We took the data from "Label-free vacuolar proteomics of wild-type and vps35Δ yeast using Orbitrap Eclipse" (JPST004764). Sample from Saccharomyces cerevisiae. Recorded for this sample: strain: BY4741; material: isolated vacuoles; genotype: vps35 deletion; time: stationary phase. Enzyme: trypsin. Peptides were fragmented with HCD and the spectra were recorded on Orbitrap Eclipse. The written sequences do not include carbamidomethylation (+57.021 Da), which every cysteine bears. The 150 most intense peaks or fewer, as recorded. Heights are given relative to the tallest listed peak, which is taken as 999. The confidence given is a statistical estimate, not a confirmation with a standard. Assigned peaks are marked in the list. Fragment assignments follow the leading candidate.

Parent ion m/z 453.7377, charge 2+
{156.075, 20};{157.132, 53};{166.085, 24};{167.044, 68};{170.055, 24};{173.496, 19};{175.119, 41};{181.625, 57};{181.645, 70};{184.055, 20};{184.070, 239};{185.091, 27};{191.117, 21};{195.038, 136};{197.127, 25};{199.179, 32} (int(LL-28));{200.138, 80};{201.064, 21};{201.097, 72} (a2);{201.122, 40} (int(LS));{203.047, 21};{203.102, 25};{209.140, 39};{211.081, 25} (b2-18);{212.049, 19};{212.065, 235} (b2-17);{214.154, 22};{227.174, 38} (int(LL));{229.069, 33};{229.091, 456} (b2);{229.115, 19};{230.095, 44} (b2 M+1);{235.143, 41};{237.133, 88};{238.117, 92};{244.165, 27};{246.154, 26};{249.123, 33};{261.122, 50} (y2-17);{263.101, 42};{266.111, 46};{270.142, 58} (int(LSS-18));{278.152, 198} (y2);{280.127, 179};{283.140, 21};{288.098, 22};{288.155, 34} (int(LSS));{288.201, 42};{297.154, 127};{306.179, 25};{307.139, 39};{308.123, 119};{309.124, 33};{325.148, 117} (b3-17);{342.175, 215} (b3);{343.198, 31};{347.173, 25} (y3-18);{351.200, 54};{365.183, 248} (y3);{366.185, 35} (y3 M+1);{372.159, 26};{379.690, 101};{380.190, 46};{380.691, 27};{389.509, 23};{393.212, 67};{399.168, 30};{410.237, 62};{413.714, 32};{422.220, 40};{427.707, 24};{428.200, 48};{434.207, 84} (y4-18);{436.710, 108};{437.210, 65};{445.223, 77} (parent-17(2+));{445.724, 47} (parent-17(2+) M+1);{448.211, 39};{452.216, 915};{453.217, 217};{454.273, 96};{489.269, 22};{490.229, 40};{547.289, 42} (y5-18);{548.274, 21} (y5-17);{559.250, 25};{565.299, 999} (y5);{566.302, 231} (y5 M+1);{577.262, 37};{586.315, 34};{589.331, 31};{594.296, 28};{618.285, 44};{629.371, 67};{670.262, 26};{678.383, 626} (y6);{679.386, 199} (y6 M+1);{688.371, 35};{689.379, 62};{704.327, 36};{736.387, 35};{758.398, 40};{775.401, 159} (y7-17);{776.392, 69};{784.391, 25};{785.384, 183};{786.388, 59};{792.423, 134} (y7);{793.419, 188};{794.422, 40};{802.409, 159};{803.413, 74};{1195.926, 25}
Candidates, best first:
#1 NNLLSSMK, secure
Modifications: none; Elemental formula: C37H67N11O13S; Theoretical neutral mass: 905.4641 Da; Mass error: -3.5 ppm; Explained intensity: 45%; Cleavages seen: 5 of 7; Protein match: Zinc-dependent endopolyphosphatase (PPN2, P40152); Measured neutral mass: 905.461 Da